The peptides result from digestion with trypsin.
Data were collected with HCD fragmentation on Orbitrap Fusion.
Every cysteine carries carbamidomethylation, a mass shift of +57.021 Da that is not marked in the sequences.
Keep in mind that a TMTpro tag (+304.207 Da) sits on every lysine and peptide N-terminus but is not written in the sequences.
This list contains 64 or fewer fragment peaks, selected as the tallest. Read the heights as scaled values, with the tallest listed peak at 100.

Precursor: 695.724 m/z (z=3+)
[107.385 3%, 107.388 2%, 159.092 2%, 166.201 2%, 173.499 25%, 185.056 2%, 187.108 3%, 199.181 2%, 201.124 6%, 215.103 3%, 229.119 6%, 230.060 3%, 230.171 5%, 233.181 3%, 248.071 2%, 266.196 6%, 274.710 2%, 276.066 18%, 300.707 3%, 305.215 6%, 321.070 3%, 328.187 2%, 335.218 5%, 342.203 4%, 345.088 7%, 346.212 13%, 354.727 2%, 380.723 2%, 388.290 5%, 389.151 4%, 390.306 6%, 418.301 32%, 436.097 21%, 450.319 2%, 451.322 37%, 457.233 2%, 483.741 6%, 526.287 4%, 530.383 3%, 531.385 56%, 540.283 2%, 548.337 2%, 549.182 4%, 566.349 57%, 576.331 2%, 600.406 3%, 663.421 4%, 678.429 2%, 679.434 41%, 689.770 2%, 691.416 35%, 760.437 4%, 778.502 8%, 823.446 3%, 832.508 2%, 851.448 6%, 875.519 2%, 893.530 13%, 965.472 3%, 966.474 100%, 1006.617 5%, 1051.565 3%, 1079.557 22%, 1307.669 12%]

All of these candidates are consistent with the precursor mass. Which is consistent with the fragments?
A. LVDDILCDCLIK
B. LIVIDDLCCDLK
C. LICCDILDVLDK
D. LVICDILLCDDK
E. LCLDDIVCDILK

C - LICCDILDVLDK.

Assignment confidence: 99%
Fragment ions:
187.108  int. DV-CO
201.124  int. DI-CO
215.103  int. DV
229.119  int. DI
248.071  int. CD-CO
276.066  int. CD
305.215  cleaved tag
321.070  int. CC
328.187  int. LDV
342.203  int. DIL
389.151  int. CDI
390.306  a1
418.301  b1
436.097  int. CCD
451.322  y1
457.233  int. DILD
531.385  b2
548.337  y2-H2O
549.182  int. ICCD
566.349  y2
663.421  a3
679.434  y3
691.416  b3
778.502  y4
851.448  b4
875.519  y5-H2O
893.530  y5
966.474  b5
1006.617  y6
1051.565  a6
1079.557  b6
1307.669  b8